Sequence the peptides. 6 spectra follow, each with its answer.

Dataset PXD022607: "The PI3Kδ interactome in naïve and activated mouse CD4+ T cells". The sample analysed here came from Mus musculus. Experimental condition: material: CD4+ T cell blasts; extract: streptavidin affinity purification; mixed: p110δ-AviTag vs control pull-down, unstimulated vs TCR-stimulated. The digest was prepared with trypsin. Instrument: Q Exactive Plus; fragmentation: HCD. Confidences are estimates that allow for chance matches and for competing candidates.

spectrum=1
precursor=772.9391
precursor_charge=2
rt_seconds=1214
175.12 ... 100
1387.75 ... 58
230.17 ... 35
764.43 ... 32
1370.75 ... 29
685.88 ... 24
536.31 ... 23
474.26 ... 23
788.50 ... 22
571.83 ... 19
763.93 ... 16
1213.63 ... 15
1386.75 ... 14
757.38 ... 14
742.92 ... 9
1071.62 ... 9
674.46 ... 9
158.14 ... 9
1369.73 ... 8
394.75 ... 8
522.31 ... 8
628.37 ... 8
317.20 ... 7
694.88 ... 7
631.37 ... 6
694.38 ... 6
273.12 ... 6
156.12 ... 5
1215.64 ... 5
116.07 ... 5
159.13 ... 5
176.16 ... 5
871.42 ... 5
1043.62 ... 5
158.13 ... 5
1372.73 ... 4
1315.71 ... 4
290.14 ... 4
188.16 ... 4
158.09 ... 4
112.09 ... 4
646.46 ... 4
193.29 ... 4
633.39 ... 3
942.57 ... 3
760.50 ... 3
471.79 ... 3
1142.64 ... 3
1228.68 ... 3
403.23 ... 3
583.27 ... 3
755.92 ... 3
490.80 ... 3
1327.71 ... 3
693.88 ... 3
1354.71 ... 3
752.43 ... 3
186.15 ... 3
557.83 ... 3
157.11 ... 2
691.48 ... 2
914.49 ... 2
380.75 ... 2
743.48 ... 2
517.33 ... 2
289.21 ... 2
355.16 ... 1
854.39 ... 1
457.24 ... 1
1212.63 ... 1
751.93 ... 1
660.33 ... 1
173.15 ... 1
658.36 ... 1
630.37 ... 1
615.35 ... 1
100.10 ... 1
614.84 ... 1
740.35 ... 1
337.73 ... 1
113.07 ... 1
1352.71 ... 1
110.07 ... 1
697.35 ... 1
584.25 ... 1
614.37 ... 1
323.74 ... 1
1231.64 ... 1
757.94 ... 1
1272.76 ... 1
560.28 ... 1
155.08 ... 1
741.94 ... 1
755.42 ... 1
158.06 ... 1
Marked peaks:
- 175.12: y1
- 230.17: whole tag
- 764.43: p-NH3²⁺
- 1370.75: b9
- 685.88: b9²⁺
- 536.31: b6²⁺
- 474.26: y4
- 788.50: b3
- 571.83: b7²⁺
- 763.93: p-H2O²⁺
- 757.38: y7
- 1071.62: b6
- 674.46: b2
- 628.37: b8²⁺
- 317.20: b1
- 273.12: y2-NH3
- 871.42: y8
- 1043.62: a6
- 290.14: y2
- 158.09: y1-NH3
- 112.09: imm. R-NH3
- 646.46: a2
- 942.57: b5
- 760.50: a3
- 471.79: b5²⁺
- 1142.64: b7
- 1228.68: y9
- 403.23: y3
- 583.27: PGEALD internal
- 157.11: y1-H2O
- 289.21: a1
- 355.16: PGEA internal
- 854.39: y8-NH3
- 457.24: y4-NH3
- 660.33: y6
- 615.35: y9²⁺ isotope
- 614.84: y9²⁺
- 740.35: y7-NH3
- 155.08: PG internal
First choice: (tmt)-SK(tmt)NPGEALDR
Certainty: confident

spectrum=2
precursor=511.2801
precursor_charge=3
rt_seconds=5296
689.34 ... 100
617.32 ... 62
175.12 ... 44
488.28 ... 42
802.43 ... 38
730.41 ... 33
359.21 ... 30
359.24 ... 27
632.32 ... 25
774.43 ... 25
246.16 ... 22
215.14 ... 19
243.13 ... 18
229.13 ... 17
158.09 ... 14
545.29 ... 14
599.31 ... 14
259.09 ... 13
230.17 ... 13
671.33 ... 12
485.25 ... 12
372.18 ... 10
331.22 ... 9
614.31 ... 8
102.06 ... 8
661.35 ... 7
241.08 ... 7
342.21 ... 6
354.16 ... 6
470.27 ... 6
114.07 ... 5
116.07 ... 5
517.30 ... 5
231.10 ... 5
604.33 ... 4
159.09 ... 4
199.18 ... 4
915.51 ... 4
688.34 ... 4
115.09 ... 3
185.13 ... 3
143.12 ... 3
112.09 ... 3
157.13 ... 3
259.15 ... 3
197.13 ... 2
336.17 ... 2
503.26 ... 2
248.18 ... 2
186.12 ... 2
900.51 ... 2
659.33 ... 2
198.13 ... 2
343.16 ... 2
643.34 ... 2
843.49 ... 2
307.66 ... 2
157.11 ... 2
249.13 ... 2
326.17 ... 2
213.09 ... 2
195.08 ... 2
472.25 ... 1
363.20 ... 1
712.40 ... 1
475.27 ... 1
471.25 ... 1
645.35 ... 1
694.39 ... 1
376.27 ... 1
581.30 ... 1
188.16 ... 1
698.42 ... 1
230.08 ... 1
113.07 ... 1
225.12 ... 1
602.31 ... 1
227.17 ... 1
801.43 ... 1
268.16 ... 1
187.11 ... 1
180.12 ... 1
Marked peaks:
- 689.34: b4
- 617.32: y5
- 175.12: y1
- 488.28: y4
- 802.43: b5
- 730.41: y6
- 359.21: b1
- 359.24: y3
- 632.32: b3
- 774.43: a5
- 246.16: y2
- 215.14: LE-CO internal
- 243.13: LE internal
- 229.13: y2-NH3
- 158.09: y1-NH3
- 545.29: b2
- 599.31: y5-H2O
- 259.09: EE internal
- 230.17: whole tag
- 671.33: b4-H2O
- 372.18: LEE internal
- 331.22: a1
- 614.31: b3-H2O
- 102.06: imm. E
- 661.35: a4
- 241.08: EE-H2O internal
- 342.21: y3-NH3
- 354.16: LEE-H2O internal
- 470.27: y4-H2O
- 517.30: a2
- 231.10: EE-CO internal
- 604.33: a3
- 159.09: imm. W
- 199.18: LL-CO internal
- 915.51: b6
- 185.13: LA internal
- 112.09: imm. R-NH3
- 157.13: LA-CO internal
- 900.51: y8
- 843.49: y7
- 157.11: y1-H2O
- 712.40: y6-H2O
- 471.25: y4-NH3
- 225.12: LE-H2O internal
- 227.17: LL internal
- 180.12: y3²⁺
First choice: (tmt)-EWSGLLEELAR
Certainty: confident

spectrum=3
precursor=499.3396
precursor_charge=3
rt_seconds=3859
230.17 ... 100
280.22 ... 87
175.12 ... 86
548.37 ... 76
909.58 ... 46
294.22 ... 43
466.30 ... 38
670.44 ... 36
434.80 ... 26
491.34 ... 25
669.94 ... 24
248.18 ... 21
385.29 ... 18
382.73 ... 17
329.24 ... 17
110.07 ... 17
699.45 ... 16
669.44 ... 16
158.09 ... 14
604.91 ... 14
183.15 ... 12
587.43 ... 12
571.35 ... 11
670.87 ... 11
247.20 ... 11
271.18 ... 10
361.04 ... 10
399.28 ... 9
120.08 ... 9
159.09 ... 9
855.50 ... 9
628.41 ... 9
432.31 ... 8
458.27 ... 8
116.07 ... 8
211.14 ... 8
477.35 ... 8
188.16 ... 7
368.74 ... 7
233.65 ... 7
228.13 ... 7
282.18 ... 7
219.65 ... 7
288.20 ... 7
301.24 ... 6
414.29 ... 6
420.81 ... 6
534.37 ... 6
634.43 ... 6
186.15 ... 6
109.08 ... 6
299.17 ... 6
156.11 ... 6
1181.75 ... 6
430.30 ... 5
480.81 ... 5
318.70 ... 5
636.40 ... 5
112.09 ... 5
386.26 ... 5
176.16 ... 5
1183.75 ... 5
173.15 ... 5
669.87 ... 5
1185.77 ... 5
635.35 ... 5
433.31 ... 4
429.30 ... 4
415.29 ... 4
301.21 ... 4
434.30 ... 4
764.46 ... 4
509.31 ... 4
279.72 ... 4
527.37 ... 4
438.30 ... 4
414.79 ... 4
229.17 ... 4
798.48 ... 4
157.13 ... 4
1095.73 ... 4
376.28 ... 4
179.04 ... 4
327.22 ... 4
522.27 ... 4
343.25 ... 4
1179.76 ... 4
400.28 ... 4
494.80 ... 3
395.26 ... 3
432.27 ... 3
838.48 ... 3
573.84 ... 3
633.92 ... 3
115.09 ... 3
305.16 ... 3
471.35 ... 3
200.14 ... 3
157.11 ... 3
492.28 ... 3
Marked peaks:
- 230.17: whole tag
- 175.12: y1
- 548.37: b6²⁺
- 909.58: y8
- 294.22: b1²⁺
- 434.80: b4²⁺
- 491.34: b5²⁺
- 699.45: y6
- 158.09: y1-NH3
- 604.91: b7²⁺
- 587.43: b1
- 271.18: y2-NH3
- 399.28: b3²⁺
- 628.41: y5
- 282.18: PIA internal
- 288.20: y2
- 299.17: ALN internal
- 112.09: imm. R-NH3
- 509.31: PIALN internal
- 1095.73: b6
- 395.26: PIAL internal
- 157.11: y1-H2O
First choice: (tmt)-K(tmt)PIALNIIR
Certainty: confident

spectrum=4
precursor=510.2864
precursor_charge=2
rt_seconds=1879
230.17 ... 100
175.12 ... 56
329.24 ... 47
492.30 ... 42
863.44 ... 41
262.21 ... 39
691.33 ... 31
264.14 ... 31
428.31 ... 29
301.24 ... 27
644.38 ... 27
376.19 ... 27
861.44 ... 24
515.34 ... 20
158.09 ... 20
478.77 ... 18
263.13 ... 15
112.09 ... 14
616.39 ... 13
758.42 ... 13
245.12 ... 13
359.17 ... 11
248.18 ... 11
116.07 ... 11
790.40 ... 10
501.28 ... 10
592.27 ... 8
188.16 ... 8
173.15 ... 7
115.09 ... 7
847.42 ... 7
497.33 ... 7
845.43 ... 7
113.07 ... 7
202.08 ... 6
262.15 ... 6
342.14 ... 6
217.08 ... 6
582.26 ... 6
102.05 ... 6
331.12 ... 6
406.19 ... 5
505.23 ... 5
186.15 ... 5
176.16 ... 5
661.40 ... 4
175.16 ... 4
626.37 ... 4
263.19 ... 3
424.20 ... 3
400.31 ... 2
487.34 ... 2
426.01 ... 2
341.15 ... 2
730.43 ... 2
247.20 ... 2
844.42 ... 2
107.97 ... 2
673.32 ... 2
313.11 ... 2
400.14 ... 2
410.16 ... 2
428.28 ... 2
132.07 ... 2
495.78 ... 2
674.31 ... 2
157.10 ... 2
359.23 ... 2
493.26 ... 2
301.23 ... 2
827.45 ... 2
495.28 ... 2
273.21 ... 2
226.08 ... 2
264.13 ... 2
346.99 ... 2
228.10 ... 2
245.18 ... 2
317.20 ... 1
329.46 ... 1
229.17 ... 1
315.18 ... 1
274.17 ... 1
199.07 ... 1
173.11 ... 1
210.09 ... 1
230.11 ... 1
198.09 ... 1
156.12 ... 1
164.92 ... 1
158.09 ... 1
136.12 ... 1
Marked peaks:
- 230.17: whole tag
- 175.12: y1
- 329.24: b1
- 691.33: y6
- 428.31: b2
- 301.24: a1
- 644.38: b4
- 376.19: y3
- 515.34: b3
- 158.09: y1-NH3
- 112.09: imm. R-NH3
- 616.39: a4
- 758.42: b5
- 245.12: y2-NH3
- 359.17: y3-NH3
- 501.28: p-H2O²⁺
- 592.27: y5
- 497.33: b3-H2O
- 202.08: NS internal
- 262.15: y2
- 217.08: SE internal
- 102.05: imm. E
- 331.12: SEN internal
- 505.23: y4
- 626.37: b4-H2O
- 400.31: a2
- 487.34: a3
- 730.43: a5
- 673.32: y6-H2O
- 313.11: SEN-H2O internal
- 674.31: y6-NH3
- 827.45: b6-H2O
- 199.07: SE-H2O internal
First choice: (tmt)-VVSENSR
Certainty: confident

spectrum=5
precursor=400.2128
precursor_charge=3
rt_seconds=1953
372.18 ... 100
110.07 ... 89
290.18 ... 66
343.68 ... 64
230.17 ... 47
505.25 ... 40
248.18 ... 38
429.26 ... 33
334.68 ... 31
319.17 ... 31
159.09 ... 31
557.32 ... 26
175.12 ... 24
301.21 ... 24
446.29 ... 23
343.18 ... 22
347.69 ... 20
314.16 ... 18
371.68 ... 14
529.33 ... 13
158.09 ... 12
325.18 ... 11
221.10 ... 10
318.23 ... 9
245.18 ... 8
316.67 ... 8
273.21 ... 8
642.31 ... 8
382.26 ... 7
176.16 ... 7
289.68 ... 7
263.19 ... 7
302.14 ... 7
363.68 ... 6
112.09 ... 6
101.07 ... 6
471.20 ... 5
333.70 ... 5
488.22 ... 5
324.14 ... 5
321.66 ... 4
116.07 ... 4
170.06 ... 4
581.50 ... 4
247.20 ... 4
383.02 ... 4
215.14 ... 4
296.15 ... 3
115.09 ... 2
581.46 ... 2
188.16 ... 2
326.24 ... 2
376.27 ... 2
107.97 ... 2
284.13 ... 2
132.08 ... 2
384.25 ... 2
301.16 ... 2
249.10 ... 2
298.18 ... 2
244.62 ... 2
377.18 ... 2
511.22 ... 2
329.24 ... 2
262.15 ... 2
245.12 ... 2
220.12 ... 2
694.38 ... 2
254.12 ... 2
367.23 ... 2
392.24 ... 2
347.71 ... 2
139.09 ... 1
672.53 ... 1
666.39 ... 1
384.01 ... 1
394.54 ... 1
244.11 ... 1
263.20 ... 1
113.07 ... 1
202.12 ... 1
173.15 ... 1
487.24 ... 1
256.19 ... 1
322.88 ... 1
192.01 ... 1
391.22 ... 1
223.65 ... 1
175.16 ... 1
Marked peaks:
- 110.07: imm. H
- 230.17: whole tag
- 505.25: y4
- 429.26: b2
- 319.17: y3
- 159.09: imm. W
- 557.32: b3
- 175.12: y1
- 301.21: b1
- 347.69: b4²⁺
- 529.33: a3
- 158.09: y1-NH3
- 273.21: a1
- 642.31: y5
- 302.14: y3-NH3
- 112.09: imm. R-NH3
- 101.07: imm. Q
- 488.22: y4-NH3
- 321.66: y5²⁺
- 301.16: y3-H2O
- 244.62: y4-NH3²⁺
- 377.18: y6-NH3²⁺
- 262.15: y2
- 245.12: y2-NH3
- 694.38: b4
- 666.39: a4
- 394.54: p-NH3³⁺
- 487.24: y4-H2O
First choice: (tmt)-AQQHWGSR
Certainty: confident

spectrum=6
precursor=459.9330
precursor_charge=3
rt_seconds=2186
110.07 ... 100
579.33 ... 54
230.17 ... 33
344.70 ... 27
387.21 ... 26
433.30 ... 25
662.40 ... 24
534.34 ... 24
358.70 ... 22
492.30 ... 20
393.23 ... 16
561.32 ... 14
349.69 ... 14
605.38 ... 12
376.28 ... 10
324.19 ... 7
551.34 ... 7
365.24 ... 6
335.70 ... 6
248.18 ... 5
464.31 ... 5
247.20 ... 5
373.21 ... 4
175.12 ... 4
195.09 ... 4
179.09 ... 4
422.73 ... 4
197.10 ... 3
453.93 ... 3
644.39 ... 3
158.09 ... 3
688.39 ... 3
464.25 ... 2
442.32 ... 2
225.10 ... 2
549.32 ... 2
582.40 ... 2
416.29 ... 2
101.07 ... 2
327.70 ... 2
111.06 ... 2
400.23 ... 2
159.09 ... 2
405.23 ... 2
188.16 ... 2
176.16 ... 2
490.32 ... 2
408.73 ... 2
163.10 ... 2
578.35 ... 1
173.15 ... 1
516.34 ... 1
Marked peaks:
- 110.07: imm. H
- 579.33: b3
- 230.17: whole tag
- 387.21: b5²⁺
- 433.30: y2
- 662.40: y5
- 534.34: y3
- 358.70: b4²⁺
- 492.30: b2
- 393.23: b1
- 561.32: b3-H2O
- 349.69: b4-H2O²⁺
- 605.38: y4
- 376.28: y1
- 551.34: a3
- 365.24: a1
- 464.31: a2
- 195.09: HG internal
- 422.73: b6²⁺
- 197.10: SH-CO internal
- 453.93: p-H2O³⁺
- 644.39: y5-H2O
- 464.25: b7-H2O²⁺
- 225.10: SH internal
- 400.23: y6²⁺
- 516.34: y3-H2O
First choice: (tmt)-YVSHGATGK(tmt)
Certainty: confident